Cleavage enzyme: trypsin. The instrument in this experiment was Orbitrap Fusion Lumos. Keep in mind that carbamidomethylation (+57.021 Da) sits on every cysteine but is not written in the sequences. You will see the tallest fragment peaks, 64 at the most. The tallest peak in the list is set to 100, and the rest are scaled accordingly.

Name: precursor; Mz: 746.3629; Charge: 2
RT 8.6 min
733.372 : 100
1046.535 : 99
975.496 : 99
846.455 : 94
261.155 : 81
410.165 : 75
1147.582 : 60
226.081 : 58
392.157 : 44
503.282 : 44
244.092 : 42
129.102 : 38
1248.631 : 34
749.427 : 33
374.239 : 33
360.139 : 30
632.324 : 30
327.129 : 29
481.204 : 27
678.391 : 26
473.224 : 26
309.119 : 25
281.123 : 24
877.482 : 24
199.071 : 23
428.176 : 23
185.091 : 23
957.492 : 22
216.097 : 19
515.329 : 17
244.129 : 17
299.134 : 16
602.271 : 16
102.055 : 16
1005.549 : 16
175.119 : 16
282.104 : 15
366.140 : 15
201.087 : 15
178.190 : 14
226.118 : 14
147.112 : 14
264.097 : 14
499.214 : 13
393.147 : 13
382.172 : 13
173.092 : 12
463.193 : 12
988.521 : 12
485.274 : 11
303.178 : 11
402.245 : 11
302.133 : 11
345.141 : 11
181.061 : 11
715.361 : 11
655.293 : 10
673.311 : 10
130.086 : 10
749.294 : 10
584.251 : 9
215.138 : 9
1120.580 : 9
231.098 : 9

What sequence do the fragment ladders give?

Precursor m/z = 746.3629, charge = 2+, neutral mass = 1490.711 Da.

y fragments, read from the C-terminus, starting with one water and one proton (19.018):
y1 147.112: +128.094 = K
y2 261.155: +114.043 = N
y3 374.239: +113.084 = L/I
y4 503.282: +129.043 = E
y5 632.324: +129.042 = E
y6 733.372: +101.048 = T
y7 846.455: +113.083 = L/I
y8 975.496: +129.041 = E
y9 1046.535: +71.039 = A
y10 1147.582: +101.047 = T
y11 1248.631: +101.049 = T
Interval from the last y ion to the full peptide (MH+): 243.09 = a gap that could be D + Q, or E + N, or G + W

b-ion series, N-terminus onward, starting at 1.007 (a proton):
b2 244.092: +243.085 = a gap that could be D + Q, or E + N, or G + W
b3 345.141: +101.049 = T

So far the sequence reads {243.085}TTAELTEELNK, with masses in place of the unread parts. I and L are not distinguished.

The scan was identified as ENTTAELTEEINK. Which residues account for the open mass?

- EN: calculated 243.086, observed 243.085
Whole peptide: calculated 1490.710 Da, measured 1490.711.

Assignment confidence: firm, 99%
Fragment annotation:
a1 102.06
y1-H2O 129.10
y1-NH3 130.09
y1 147.11
internal TA 173.09
internal AE 201.09
internal LT 215.14
a2 216.10
b2-H2O 226.08
internal TE 231.10
b2 244.09
y2-NH3 244.13
y2 261.16
internal TAE 302.13
b3-H2O 327.13
b3 345.14
internal TEE 360.14
y3 374.24
b4-H2O 428.18
internal ELTE 473.22
y4-H2O 485.27
b5-H2O 499.21
y4 503.28
y5 632.32
y6-H2O 715.36
y6 733.37
y7 846.46
y8-H2O 957.49
y8 975.50
y9 1046.54
y10 1147.58
y11 1248.63